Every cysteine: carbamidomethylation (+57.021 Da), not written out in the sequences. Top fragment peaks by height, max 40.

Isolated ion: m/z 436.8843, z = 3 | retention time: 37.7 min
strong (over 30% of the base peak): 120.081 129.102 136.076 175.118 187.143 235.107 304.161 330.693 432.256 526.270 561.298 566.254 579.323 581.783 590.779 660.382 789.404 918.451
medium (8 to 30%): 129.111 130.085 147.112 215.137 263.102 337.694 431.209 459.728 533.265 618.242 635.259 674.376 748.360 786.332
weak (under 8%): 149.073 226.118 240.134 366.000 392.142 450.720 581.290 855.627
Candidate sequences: {"KN[+0.9840]FEDLEKER": "99%"}
PTMs: deamidation on N2; Chemical formula: C56H89N15O21; Monoisotopic mass: 1307.6357 Da; Precursor error: -3.6 ppm; Share of listed intensity explained: 54%; Protein's organism: Homo sapiens; Observed mass: 1307.631 Da; Order not shown by the fragments: none
Identified fragments:
432.256	y3
120.081	imm. F
235.107	internal N[+0.9840]F-CO
304.161	y2
561.298	y4
590.779	y9++
789.404	y6
175.118	y1
918.451	y7
533.265	y8++
431.209	prec-NH3+++
635.259	b5
337.694	y5++
674.376	y5
459.728	y7++
618.242	b5-NH3
263.102	internal N[+0.9840]F
748.360	b6
226.118	b2-H2O
450.720	y7-H2O++
392.142	internal N[+0.9840]FE

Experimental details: The sample originates from Homo sapiens. Digestion: trypsin. The spectra were recorded with HCD fragmentation.